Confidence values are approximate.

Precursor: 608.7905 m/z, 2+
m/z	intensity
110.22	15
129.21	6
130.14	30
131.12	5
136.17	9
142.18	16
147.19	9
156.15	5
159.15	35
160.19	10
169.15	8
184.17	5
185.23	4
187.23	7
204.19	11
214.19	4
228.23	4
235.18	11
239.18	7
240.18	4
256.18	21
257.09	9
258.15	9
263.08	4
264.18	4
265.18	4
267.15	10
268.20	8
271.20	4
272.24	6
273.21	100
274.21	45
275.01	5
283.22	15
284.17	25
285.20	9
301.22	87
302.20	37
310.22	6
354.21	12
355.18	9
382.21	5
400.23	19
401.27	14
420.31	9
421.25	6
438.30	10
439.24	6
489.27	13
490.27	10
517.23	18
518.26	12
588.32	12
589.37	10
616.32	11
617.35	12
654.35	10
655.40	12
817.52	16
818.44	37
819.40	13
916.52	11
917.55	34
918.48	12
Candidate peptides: {"NWVYSEHPGK": 0.99}
Modified residues: none; Chemical formula: C56H77N15O16; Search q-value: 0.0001; Organism: Apis mellifera; Measured neutral mass: 1215.566 Da; Order not shown by the fragments: N1-V3, S5-E6, H7-P8
Fragment matches: 147.19: y1, 204.19: y2, 438.30: y4, 654.35: y6, 817.52: y7, 400.23: b3, 129.21: y1-H2O, 130.14: y1-NH3, 187.23: y2-NH3, 420.31: y4-H2O, 382.21: b3-H2O, 273.21: a2, 283.22: b2-H2O or y3-H2O, 301.22: y3 or b2, 916.52: y8 or b7, 110.22: imm H, 136.17: imm Y, 159.15: imm W

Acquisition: The sample was taken from Apis mellifera. Recorded for this sample: material: hemocytes; extract: cell-surface tryptic shaving peptides. Protein cleavage by trypsin. The instrument in this experiment was Orbitrap Exploris 240; ions were fragmented by HCD. Fragments were measured at unit resolution, so match them within 0.5 m/z.